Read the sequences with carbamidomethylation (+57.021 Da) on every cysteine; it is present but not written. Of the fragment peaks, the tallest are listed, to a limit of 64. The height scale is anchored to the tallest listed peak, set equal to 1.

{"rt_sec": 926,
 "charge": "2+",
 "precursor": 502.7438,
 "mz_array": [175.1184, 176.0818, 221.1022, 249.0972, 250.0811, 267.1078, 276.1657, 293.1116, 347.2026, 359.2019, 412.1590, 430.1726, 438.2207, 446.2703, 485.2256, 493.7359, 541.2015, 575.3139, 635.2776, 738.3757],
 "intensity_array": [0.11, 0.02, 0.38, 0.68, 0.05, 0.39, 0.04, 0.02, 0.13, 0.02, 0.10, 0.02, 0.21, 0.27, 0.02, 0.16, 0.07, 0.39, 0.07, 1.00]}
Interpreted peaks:
  175.1184 y1 +R
  276.1657 y2 +T
  347.2026 y3 +A
  446.2703 y4 +V
  575.3139 y5 +E
  738.3757 y6 +Y
  438.2207 y7^2 +H
  267.1078 b2 +EH
  430.1726 b3 +Y
  249.0972 b2-H2O
  412.1590 b3-H2O
  541.2015 b4-H2O
  493.7359 parent-H2O^2
  293.1116 internal YE
Suggested sequence: EHYEVATR
Probability: 0.99
Runners-up: none close
Elemental formula: C43H65N13O15
Monoisotopic mass: 1003.4723 Da
Backbone bonds with an ion: 7 of 7
Residues whose order the peaks leave open: none

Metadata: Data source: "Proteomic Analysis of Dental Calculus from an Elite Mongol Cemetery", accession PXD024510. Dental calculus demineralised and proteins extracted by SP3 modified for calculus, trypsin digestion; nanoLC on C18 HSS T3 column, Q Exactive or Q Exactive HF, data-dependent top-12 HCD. Conditions of this sample: organism: Homo sapiens; material: dental calculus (archaeological); extract: SP3 protein extraction, trypsin digest. Enzyme used for proteolysis: trypsin.